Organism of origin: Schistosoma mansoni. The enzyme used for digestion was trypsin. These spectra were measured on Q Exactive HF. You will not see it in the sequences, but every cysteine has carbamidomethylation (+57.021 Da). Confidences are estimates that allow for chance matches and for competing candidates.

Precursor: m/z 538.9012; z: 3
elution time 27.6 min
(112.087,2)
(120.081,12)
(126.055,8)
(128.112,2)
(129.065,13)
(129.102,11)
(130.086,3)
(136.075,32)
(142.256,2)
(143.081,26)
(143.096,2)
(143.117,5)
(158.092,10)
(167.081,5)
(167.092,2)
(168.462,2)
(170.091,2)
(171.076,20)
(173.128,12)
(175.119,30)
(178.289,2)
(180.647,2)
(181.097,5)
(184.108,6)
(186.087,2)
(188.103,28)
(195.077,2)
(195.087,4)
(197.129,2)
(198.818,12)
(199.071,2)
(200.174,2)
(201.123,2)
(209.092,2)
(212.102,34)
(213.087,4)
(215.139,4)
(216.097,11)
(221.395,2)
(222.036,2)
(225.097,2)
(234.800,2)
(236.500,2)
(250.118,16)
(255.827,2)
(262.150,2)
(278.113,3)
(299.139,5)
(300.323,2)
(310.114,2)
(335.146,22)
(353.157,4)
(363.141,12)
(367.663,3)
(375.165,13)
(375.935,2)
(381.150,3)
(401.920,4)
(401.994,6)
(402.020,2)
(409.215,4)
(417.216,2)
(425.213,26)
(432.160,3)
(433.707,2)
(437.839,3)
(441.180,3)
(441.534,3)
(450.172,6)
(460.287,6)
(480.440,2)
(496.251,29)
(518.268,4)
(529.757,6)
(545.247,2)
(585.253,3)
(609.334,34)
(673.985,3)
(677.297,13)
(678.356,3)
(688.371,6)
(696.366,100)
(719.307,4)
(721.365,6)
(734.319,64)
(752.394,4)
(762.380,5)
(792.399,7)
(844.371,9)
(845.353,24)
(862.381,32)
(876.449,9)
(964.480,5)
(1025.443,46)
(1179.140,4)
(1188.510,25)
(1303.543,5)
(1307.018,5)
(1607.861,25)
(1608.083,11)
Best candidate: NTPNYYQGHDYSR
How sure: high, 99%
Modified residues: none
Elemental formula: C70H95N21O24
Monoisotopic mass: 1613.6859 Da
Error: -2.5 ppm
Bonds covered: 9 of 12
Protein match: FFD domain-containing protein (A0A5K4F8M9)
Residues the ladder does not order: N1-T2, P3-N4, H9-D10
Fragment annotation: 112.087 imm. R-NH3; 136.075 imm. Y; 158.092 y1-NH3; 175.119 y1; 188.103 a2; 199.071 b2-NH3; 216.097 b2; 262.150 y2; 310.114 int GHD; 367.663 y6++; 375.165 int PNY; 425.213 y3; 677.297 y5; 734.319 y6; 844.371 y7-H2O; 845.353 y7-NH3; 862.381 y7; 1025.443 y8; 1188.510 y9
Another precursor seems to contribute: EGGHSLSSFR (2+, m/z 538.76): 381.150 b4; 496.251 y4; 609.334 y5; 696.366 y6